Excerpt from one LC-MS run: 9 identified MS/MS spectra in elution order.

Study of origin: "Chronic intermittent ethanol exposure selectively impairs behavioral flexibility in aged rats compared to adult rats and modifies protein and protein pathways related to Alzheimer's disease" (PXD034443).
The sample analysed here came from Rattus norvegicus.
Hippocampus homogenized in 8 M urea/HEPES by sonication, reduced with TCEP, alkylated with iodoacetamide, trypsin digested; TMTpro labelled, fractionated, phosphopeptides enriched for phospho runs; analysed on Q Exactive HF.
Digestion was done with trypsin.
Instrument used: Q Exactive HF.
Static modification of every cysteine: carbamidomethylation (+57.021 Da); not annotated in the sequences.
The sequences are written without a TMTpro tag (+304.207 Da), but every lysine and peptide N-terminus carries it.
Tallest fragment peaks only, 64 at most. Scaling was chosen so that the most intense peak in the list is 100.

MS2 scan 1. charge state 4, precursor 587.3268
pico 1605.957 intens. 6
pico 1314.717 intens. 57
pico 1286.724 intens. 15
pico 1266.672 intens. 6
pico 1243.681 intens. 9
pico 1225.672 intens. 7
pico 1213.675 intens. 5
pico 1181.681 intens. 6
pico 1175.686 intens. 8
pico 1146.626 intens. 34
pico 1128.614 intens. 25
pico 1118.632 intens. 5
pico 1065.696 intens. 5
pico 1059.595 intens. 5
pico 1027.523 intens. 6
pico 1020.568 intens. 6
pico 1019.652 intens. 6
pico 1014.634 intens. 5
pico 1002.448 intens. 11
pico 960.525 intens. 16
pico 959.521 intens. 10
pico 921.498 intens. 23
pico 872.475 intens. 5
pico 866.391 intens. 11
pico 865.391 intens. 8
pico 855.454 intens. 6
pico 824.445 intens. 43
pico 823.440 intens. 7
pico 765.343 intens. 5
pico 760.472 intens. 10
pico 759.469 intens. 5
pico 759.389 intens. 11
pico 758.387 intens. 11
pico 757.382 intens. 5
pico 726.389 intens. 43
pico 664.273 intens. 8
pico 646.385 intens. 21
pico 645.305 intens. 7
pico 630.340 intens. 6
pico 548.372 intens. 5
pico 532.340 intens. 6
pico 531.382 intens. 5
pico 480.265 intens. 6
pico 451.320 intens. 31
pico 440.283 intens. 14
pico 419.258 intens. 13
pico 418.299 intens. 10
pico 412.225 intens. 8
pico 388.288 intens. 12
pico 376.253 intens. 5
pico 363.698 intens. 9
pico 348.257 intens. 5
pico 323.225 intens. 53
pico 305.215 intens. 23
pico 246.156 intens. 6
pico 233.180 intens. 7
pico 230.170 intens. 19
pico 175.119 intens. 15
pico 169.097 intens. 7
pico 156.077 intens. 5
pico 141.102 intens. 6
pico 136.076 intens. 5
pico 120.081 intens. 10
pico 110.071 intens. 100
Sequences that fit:
1. ARPAGSDVSPALPPPAASQPR: 0.90
Annotation: 726.389 = y7, 305.215 = whole tag, 175.119 = y1, 959.521 = b7, 363.698 = y7^2, 412.225 = y8^2, 823.440 = y8, 480.265 = b7^2, 348.257 = a1, 376.253 = b1

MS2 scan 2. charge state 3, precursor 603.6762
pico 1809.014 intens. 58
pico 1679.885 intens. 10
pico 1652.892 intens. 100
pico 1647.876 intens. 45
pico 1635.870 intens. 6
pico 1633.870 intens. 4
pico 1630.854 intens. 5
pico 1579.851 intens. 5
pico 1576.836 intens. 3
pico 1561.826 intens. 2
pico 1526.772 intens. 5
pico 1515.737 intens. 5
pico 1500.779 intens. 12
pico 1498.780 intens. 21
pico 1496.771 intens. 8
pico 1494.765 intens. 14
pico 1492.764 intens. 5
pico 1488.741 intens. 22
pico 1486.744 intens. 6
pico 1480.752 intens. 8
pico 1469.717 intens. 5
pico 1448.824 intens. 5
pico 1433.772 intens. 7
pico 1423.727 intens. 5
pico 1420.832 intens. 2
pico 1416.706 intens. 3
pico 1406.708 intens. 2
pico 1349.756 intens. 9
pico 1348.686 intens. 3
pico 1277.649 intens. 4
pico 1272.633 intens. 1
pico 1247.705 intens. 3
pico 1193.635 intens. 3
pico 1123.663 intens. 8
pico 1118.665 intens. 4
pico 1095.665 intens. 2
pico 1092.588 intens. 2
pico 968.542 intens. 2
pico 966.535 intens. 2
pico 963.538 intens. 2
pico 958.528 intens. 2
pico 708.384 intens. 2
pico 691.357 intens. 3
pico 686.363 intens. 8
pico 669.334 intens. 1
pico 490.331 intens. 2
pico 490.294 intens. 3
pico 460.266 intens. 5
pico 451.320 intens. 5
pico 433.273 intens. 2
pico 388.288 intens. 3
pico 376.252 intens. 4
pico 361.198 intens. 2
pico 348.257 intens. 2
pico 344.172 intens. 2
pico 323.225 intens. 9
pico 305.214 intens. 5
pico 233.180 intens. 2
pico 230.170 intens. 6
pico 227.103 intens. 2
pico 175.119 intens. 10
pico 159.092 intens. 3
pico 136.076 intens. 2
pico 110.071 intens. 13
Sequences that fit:
1. AGEEKPEVWR: 0.99
Annotation: 1809.014 = parent, 175.119 = y1, 1349.756 = b7, 686.363 = y5, 1123.663 = b5, 1433.772 = y9, 305.214 = whole tag, 1448.824 = b8, 460.266 = y3, 1118.665 = y6, 376.252 = b1, 1247.705 = y7, 159.092 = immonium W, 691.357 = b4, 1420.832 = a8, 344.172 = y2-NH3, 1095.665 = a5, 361.198 = y2, 348.257 = a1, 708.384 = y9-H2O^2, 433.273 = b2, 669.334 = y5-NH3

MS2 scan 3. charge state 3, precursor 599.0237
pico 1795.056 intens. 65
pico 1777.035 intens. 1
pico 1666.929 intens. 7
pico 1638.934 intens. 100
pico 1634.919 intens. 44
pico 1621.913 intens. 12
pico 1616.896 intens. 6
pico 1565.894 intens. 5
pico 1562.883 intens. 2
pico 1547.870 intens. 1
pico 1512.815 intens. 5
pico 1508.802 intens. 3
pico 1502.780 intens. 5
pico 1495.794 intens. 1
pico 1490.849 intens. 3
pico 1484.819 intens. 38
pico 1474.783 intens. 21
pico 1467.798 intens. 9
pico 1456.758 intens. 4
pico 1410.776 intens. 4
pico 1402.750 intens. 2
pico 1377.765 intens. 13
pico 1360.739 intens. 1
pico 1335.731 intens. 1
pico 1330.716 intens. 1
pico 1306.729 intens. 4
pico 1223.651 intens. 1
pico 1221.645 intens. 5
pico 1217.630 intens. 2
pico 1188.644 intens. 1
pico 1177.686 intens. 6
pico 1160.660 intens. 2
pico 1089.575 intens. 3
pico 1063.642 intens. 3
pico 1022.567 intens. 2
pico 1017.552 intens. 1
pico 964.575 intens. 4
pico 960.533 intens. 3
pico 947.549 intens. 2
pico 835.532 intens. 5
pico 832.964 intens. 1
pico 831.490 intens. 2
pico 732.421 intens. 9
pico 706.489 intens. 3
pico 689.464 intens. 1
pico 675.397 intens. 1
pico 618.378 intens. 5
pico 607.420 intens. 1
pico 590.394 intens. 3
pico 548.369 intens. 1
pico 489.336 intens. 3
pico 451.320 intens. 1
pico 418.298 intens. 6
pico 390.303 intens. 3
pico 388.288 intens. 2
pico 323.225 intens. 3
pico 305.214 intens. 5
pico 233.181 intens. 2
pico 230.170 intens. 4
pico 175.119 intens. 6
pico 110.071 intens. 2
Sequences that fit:
1. IAENVEEVKR: 0.99
Annotation: 1795.056 = parent, 1377.765 = y9, 732.421 = b4, 175.119 = y1, 418.298 = b1, 1177.686 = y7, 618.378 = b3, 835.532 = y4, 305.214 = whole tag, 1306.729 = y8, 964.575 = y5, 489.336 = b2, 706.489 = y3, 960.533 = b6, 1089.575 = b7, 390.303 = a1, 1063.642 = y6, 831.490 = b5, 1160.660 = y7-NH3, 947.549 = y5-NH3, 689.464 = y3-NH3, 1188.644 = b8, 607.420 = y2, 1360.739 = y9-NH3

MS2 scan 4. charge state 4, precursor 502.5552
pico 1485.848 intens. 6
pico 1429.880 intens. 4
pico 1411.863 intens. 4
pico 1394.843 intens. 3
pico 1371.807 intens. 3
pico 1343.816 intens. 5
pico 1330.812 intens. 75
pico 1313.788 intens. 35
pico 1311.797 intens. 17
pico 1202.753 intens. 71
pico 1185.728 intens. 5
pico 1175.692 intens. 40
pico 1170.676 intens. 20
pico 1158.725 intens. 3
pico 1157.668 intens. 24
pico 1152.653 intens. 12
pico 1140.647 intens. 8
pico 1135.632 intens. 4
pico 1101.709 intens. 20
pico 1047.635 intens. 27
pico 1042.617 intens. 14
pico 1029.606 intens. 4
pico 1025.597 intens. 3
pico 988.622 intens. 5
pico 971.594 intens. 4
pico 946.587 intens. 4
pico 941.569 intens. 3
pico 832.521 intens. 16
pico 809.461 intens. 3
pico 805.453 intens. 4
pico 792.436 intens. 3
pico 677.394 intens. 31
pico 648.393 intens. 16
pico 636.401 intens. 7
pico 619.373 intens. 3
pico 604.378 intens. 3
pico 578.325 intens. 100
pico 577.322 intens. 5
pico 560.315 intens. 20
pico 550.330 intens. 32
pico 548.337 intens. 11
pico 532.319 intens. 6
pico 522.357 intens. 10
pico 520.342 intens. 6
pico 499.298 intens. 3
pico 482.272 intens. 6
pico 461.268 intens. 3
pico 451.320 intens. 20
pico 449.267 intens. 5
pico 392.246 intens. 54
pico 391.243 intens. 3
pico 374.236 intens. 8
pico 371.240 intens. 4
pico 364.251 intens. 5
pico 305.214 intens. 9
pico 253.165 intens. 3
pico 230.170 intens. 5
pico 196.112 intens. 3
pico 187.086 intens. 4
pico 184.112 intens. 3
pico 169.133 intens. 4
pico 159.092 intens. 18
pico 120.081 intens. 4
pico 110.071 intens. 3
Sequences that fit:
1. SWVQTLRPVNAK: 0.99
Annotation: 578.325 = b2, 1330.812 = y9, 1202.753 = y8, 392.246 = b1, 1175.692 = b7, 1313.788 = y9-NH3, 550.330 = a2, 677.394 = b3, 1157.668 = b7-H2O, 451.320 = y1, 560.315 = b2-H2O, 1101.709 = y7, 159.092 = immonium W, 832.521 = y5, 522.357 = y2, 305.214 = whole tag, 636.401 = y3, 1485.848 = b10, 988.622 = y6, 364.251 = a1, 1185.728 = y8-NH3, 1343.816 = a9, 971.594 = y6-NH3, 1429.880 = y10, 1411.863 = y10-H2O, 371.240 = int. TLR, 805.453 = b4, 1371.807 = b9, 619.373 = y3-NH3, 499.298 = int. QTLR

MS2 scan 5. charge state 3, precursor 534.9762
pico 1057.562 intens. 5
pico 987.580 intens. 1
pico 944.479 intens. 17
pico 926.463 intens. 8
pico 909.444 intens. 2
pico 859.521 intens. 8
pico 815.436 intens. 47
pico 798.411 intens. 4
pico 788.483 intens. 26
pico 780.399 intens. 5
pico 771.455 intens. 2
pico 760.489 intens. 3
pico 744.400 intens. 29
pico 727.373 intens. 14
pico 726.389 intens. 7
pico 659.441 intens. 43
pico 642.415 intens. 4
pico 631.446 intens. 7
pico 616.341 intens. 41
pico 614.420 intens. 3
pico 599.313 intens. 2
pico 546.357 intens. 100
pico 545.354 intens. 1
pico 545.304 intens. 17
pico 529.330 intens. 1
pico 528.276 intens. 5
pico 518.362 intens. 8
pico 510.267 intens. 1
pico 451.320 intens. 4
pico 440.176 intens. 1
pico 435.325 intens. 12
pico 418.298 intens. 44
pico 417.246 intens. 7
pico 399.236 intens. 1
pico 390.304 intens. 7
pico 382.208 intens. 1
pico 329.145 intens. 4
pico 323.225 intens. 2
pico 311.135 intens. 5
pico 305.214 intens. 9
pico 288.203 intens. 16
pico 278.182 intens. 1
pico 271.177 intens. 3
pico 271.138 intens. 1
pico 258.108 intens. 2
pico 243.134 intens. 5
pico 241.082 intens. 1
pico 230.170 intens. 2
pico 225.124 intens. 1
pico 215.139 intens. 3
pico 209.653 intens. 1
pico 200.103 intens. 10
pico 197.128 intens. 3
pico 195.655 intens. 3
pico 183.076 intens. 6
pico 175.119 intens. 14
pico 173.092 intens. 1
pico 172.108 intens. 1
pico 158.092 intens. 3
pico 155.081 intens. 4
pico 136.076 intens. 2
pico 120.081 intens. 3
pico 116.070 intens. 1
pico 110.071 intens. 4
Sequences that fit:
1. LQLEAQAQELR: 0.99
Annotation: 546.357 = b2, 815.436 = y7, 418.298 = b1, 659.441 = b3, 616.341 = y5, 744.400 = y6, 788.483 = b4, 944.479 = y8, 545.304 = y4, 288.203 = y2, 175.119 = y1, 727.373 = y6-NH3, 200.103 = int. AQ, 305.214 = whole tag, 926.463 = y8-H2O, 859.521 = b5, 518.362 = a2, 417.246 = y3, 726.389 = y6-H2O, 631.446 = a3, 390.304 = a1, 311.135 = int. EAQ-H2O, 528.276 = y4-NH3, 243.134 = int. LE, 1057.562 = y9, 798.411 = y7-NH3, 329.145 = int. EAQ, 642.415 = b3-NH3, 158.092 = y1-NH3, 271.177 = y2-NH3, 215.139 = int. LE-CO, 760.489 = a4, 771.455 = b4-NH3, 258.108 = int. QE, 599.313 = y5-NH3, 399.236 = y3-H2O, 529.330 = b2-NH3, 271.138 = int. AQA, 172.108 = int. AQ-CO, 987.580 = b6, 225.124 = int. LE-H2O

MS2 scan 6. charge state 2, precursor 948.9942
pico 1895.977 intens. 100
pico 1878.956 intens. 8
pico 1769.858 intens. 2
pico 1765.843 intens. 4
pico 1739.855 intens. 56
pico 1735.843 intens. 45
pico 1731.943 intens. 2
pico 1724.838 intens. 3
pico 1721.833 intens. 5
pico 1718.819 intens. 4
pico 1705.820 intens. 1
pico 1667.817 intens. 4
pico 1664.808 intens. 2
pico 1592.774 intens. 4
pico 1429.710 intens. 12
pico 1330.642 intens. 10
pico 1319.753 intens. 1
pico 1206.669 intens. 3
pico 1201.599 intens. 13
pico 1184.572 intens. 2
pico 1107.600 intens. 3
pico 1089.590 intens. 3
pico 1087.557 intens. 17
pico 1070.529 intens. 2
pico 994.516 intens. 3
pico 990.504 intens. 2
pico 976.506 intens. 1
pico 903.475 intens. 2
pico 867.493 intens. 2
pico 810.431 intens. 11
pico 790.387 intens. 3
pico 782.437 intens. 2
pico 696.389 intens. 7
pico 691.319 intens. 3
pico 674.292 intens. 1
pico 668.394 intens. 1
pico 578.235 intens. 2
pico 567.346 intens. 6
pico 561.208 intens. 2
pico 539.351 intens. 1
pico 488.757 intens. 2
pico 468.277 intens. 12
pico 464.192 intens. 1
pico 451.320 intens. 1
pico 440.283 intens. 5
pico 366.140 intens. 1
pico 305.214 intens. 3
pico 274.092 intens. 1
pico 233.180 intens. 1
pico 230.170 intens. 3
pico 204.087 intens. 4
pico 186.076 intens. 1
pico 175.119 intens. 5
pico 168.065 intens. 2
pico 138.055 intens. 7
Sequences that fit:
1. YVENPSLVLNCER: 0.99
Annotation: 1087.557 = y9, 1201.599 = y10, 1429.710 = y12, 468.277 = b1, 810.431 = b4, 1330.642 = y11, 696.389 = b3, 567.346 = b2, 175.119 = y1, 440.283 = a1, 1206.669 = b8, 305.214 = whole tag, 994.516 = b6, 691.319 = y5, 1107.600 = b7, 790.387 = y6, 1089.590 = b7-H2O, 1184.572 = y10-NH3, 903.475 = y7, 561.208 = y4-NH3, 578.235 = y4, 990.504 = y8, 1070.529 = y9-NH3, 782.437 = a4, 976.506 = b6-H2O, 539.351 = a2, 464.192 = y3, 1319.753 = b9, 668.394 = a3, 674.292 = y5-NH3

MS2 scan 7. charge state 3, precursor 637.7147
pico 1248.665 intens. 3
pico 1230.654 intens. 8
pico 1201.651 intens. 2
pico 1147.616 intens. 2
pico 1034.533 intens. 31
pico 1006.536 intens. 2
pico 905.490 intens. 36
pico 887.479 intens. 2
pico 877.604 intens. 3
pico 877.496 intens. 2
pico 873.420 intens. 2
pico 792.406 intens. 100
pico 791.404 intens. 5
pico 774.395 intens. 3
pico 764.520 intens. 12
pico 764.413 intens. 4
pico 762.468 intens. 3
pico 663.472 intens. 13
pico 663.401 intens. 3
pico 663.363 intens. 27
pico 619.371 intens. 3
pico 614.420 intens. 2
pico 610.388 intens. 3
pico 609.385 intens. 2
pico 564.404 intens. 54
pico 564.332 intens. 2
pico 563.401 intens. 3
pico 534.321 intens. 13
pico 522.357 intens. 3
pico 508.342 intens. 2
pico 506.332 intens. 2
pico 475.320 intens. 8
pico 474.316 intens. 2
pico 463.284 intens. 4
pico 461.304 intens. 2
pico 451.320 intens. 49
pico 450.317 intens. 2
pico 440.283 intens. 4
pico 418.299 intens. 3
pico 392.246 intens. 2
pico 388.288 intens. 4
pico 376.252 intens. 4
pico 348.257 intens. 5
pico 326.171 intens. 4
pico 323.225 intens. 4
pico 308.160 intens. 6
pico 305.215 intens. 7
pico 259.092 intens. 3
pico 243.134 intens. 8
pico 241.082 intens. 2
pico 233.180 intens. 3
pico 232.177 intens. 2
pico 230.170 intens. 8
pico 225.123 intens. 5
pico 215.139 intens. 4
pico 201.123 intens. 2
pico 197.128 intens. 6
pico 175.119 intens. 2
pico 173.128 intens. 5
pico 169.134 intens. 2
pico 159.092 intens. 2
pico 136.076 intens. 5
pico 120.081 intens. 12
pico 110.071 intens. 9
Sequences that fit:
1. SAAEELELTVLK: 0.99
Annotation: 792.406 = b5, 564.404 = y2, 451.320 = y1, 905.490 = b6, 1034.533 = b7, 663.363 = b4, 534.321 = b3, 663.472 = y3, 764.520 = y4, 1230.654 = b9-H2O, 243.134 = int. EL, 305.215 = whole tag, 197.128 = int. LT-H2O, 225.123 = int. EL-H2O, 173.128 = int. TV-CO, 463.284 = b2, 215.139 = int. LT, 764.413 = a5, 774.395 = b5-H2O, 877.604 = y5, 1248.665 = b9, 259.092 = int. EE, 201.123 = int. TV, 392.246 = b1, 877.496 = a6, 1147.616 = b8, 887.479 = b6-H2O, 1006.536 = a7, 241.082 = int. EE-H2O

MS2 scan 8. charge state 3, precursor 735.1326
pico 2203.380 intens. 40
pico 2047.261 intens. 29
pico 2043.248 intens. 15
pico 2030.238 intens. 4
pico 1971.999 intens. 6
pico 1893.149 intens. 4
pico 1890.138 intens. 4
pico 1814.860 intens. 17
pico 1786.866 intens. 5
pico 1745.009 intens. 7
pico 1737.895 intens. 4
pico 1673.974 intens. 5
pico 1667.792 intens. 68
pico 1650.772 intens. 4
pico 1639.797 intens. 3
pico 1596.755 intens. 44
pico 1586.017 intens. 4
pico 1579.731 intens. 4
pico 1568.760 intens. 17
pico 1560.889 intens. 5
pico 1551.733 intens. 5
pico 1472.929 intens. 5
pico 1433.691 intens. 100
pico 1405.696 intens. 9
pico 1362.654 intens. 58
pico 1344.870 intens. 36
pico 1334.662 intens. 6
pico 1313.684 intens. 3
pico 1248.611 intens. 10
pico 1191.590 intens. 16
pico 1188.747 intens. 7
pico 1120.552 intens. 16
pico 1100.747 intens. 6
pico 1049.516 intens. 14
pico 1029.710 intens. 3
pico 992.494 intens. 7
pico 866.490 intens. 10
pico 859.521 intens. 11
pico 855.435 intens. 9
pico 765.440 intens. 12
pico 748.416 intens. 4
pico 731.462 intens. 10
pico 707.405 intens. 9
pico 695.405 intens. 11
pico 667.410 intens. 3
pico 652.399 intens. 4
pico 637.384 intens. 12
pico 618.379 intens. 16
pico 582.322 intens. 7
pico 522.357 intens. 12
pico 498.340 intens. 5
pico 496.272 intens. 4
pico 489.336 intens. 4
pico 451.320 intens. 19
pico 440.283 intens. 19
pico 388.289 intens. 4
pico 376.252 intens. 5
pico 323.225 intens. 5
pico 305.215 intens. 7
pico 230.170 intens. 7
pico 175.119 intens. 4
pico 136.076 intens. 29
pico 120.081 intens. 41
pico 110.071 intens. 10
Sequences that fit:
1. ALELQPFAVKPLLR: 0.99
Annotation: 120.081 = immonium F, 2203.380 = parent, 1344.870 = y9, 618.379 = b3, 859.521 = b5, 731.462 = b4, 305.215 = whole tag, 1100.747 = y7, 498.340 = y4, 1472.929 = y10, 376.252 = b1, 489.336 = b2, 175.119 = y1, 1586.017 = y11, 1029.710 = y6

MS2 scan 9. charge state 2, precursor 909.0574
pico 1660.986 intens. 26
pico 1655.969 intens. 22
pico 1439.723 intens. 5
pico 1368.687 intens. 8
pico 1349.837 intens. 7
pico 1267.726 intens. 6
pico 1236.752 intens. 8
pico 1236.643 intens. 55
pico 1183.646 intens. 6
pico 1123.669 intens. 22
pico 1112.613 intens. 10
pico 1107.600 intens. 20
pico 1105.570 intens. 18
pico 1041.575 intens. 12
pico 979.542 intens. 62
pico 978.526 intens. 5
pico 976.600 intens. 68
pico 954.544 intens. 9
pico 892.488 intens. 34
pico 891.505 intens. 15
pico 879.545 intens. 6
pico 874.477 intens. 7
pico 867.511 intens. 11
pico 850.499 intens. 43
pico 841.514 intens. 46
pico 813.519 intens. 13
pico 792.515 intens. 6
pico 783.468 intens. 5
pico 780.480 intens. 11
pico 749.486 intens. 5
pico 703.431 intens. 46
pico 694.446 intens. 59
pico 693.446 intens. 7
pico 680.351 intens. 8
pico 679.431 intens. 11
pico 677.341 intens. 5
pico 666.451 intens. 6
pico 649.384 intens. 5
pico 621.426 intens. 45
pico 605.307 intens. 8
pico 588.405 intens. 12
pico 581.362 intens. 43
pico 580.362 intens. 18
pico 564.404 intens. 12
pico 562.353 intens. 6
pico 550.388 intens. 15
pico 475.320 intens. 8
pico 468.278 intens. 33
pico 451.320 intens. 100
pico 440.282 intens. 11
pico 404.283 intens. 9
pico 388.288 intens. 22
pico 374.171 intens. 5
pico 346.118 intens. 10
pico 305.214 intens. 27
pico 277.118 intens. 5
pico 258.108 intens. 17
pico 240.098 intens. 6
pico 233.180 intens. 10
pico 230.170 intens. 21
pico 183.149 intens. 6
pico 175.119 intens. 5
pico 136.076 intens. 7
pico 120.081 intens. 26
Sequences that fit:
1. YLLFPSLEVK: 0.99
Annotation: 451.320 = y1, 976.600 = y6, 694.446 = b3, 841.514 = b4, 581.362 = b2, 468.278 = b1, 305.214 = whole tag, 120.081 = immonium F, 1123.669 = y7, 550.388 = y2, 813.519 = a4, 679.431 = y3, 1236.752 = y8, 136.076 = immonium Y, 1349.837 = y9, 1267.726 = b8, 666.451 = a3, 792.515 = y4, 879.545 = y5